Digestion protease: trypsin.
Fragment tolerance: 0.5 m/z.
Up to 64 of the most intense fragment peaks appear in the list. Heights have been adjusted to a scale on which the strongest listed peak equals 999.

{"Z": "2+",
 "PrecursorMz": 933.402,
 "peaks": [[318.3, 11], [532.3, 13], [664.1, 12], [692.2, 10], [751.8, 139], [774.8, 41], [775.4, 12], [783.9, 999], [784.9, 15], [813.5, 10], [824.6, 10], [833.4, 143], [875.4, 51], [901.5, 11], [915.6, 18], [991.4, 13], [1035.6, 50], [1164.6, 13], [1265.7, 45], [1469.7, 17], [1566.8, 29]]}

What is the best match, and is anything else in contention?
ISVPGM(ox)TEC(cam)PNC(cam)GEYK(+8), 95%

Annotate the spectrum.
318.3 -> y2+ | 875.4 -> y7+ | 1035.6 -> y8+ | 1164.6 -> y9+ | 1265.7 -> y10+ | 1469.7 -> y12+ | 1566.8 -> y13+ | 783.9 -> y13++ | 833.4 -> y14++ | 813.5 -> b8-H2O+